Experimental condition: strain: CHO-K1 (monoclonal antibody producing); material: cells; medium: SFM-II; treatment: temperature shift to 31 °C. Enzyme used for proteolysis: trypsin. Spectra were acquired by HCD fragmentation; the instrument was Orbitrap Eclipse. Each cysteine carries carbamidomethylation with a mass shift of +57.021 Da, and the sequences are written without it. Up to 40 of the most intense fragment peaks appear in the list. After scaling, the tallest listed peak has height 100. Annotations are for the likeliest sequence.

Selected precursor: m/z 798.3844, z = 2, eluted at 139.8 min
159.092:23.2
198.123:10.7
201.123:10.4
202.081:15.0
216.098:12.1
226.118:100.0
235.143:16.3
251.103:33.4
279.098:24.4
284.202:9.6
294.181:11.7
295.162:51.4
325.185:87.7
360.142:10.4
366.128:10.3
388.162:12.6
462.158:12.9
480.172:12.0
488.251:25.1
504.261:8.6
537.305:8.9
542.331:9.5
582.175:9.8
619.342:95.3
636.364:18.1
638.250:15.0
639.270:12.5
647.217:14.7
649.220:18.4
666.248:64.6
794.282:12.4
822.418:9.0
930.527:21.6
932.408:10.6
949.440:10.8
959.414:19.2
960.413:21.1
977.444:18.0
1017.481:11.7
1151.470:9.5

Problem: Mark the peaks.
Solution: 295.162 is y(2) +YL, 619.342 is y(5) +PQV, 930.527 is y(8) +PTI, 279.098 is b(2) +DY, 366.128 is b(3) +S, 480.172 is b(4) +N, 666.248 is b(5) +W, 977.444 is b(8) +PTI, 462.158 is b(4)-18, 649.220 is b(5)-17, 959.414 is b(8)-18, 960.413 is b(8)-17, 251.103 is a(2), 638.250 is a(5), 949.440 is a(8), 198.123 is int. PQ-28, 202.081 is int. SN, 226.118 is int. PQ, 325.185 is int. PQV, 388.162 is int. SNW, 488.251 is int. PQVY, 537.305 is int. PTIPQ, 159.092 is imm W

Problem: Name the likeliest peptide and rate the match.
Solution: DYSNWPTIPQVYL
Estimated confidence: near certain, 99%
Next best: nothing close

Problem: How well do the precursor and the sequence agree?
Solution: The calculated m/z equals 798.3907; accordingly, the error equals -7.8 ppm.